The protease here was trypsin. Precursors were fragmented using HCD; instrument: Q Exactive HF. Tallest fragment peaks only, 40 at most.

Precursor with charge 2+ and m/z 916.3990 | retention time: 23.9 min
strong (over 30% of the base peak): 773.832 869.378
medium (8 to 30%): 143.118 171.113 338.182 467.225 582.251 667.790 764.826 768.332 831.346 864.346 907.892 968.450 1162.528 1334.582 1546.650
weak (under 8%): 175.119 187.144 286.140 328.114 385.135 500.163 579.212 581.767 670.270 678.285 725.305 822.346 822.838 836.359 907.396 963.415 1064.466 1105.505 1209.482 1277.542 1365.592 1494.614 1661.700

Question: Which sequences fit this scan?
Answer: AVDPDGDGHVTWDEYR (secure, 99%)

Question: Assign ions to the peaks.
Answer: 175.119 is y1, 338.182 is y2, 467.225 is y3, 582.251 is y4, 768.332 is y5, 869.378 is y6, 968.450 is y7, 1105.505 is y8, 1162.528 is y9, 581.767 is y9++, 1334.582 is y11, 667.790 is y11++, 725.305 is y12++, 1546.650 is y13, 773.832 is y13++, 831.346 is y14++, 171.113 is b2, 286.140 is b3, 670.270 is b7, 864.346 is b9, 963.415 is b10, 1064.466 is b11, 1494.614 is b14, 764.826 is y13-H2O++, 822.346 is y14-H2O++, 822.838 is y14-NH3++, 143.118 is a2, 907.396 is parent-H2O++, 907.892 is parent-NH3++, 328.114 is int DPD, 385.135 is int DPDG, 579.212 is int PDGDGH

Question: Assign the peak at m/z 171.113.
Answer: m/z: 171.113 | Ion: b2 | Description: the first 2 residues (AV), charge 1+